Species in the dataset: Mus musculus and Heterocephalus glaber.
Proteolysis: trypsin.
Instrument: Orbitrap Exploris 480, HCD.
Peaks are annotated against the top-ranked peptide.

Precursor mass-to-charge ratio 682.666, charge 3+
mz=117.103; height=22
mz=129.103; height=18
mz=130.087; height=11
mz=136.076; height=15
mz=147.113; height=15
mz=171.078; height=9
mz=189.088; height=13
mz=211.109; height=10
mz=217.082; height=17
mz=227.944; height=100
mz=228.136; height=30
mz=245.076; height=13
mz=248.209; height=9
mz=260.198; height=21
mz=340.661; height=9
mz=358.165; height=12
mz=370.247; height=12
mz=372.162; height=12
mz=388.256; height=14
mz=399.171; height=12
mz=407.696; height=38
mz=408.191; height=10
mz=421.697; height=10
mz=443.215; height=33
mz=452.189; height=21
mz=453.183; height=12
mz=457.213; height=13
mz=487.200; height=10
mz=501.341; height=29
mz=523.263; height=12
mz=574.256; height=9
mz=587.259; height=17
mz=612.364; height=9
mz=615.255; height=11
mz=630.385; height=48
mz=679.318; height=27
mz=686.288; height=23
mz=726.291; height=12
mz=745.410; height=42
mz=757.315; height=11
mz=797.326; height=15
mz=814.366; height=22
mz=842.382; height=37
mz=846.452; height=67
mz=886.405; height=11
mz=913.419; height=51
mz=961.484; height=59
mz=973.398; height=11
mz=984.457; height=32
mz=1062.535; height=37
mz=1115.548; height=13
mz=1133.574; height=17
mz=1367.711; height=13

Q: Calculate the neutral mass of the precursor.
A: The calculation (m/z − 1.00728) × 3 returns 2044.976 Da.

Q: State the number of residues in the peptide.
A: The peptide is 18 residues long.

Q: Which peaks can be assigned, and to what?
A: 147.113 y1, 260.198 y2, 388.256 y3, 501.341 y4, 630.385 y5, 745.410 y6, 846.452 y7, 961.484 y8, 1062.535 y9, 1133.574 y10, 228.136 b2, 679.318 b6, 842.382 b7, 421.697 b7^2+, 913.419 b8, 457.213 b8^2+, 984.457 b9, 129.103 y1-H2O, 130.087 y1-NH3, 370.247 y3-H2O, 523.263 y9-NH3^2+, 211.109 b2-NH3, 189.088 internal-TD-CO, 217.082 internal-TD, 245.076 internal-DE, 358.165 internal-DEL, 452.189 internal-AQHD, 136.076 imm Y

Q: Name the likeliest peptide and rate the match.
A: VQAQHDYAATDTDELQLK
ID confidence: 0.99

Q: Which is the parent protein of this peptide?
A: Myc box-dependent-interacting protein 1 (Bin1, A0AAX6TM71, Heterocephalus glaber), residues 542 to 559 (not unique: other genes encoding it, 1).

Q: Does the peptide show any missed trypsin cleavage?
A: There are none.

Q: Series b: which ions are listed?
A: b2, b6, b7, b8 and b9.

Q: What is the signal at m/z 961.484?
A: m/z 961.484: y8, the last 8 residues (DTDELQLK), charge 1+.